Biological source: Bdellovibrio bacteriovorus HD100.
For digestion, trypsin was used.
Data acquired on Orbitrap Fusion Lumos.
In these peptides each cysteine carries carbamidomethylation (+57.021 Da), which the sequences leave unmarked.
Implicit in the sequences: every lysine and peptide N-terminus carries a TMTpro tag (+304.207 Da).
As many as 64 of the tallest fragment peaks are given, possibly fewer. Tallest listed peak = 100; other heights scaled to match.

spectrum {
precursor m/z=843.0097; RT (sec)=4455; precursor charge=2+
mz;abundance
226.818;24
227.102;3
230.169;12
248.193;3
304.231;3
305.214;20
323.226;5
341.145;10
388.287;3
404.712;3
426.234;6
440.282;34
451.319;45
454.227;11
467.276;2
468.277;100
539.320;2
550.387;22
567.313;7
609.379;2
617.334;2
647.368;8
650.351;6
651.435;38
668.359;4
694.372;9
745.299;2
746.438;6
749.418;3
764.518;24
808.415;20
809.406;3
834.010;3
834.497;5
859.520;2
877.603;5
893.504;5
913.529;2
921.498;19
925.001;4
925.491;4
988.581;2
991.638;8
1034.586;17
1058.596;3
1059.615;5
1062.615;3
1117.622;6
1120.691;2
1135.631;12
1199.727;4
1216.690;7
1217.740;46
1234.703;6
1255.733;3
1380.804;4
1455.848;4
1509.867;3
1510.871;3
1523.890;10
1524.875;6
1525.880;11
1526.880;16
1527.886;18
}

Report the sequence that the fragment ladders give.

The precursor appears at m/z 843.0097 with charge 2+; its neutral mass is 1684.005 Da.

The y series goes from the C-terminus, and its starting value is water plus a proton (19.018):
y1 451.319: +432.301 = K(+304.21)
y2 550.387: +99.068 = V
y3 651.435: +101.048 = T
y4 764.518: +113.083 = L/I
y5 877.603: +113.085 = L/I
y6 991.638: +114.035 = N
y7 1120.691: +129.053 = E
y8 1217.740: +97.049 = P
From the final y ion to the full peptide (MH+): 467.27 = Y with the terminal +304.21

Starting from a proton (1.007), the b series reads from the N-terminus:
b1 468.277: +467.270 = Y with the terminal +304.21
b3 694.372: +226.095 = maybe E + P; order not shown
b4 808.415: +114.043 = N
b5 921.498: +113.083 = L/I
b6 1034.586: +113.088 = L/I
b7 1135.631: +101.045 = T
b8 1234.703: +99.072 = V
Difference between MH+ less water and the last b ion: 432.30 = K(+304.21)

Calculated mass 1684.006 Da; matched peptide YPENILTVK. The masses do not tell L from I, so that choice is not read from the ladders.

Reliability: 99%
Assigned peaks: 468.28 [b(1)] | 1217.74 [y(8)] | 451.32 [y(1)] | 651.44 [y(3)] | 440.28 [a(1)] | 764.52 [y(4)] | 550.39 [y(2)] | 305.21 [cleaved tag] | 808.42 [b(4)] | 921.50 [b(5)] | 1034.59 [b(6)] | 1135.63 [b(7)] | 454.23 [internal PENI] | 341.15 [internal PEN] | 694.37 [b(3)] | 991.64 [y(6)] | 567.31 [internal PENIL] | 1216.69 [b(8)-H2O] | 1117.62 [b(7)-H2O] | 1234.70 [b(8)] | 877.60 [y(5)] | 893.50 [a(5)] | 834.50 [p-NH3^2] | 668.36 [internal PENILT] | 1199.73 [y(8)-H2O] | 227.10 [internal PE] | 834.01 [p-H2O^2] | 609.38 [y(8)^2] | 1120.69 [y(7)]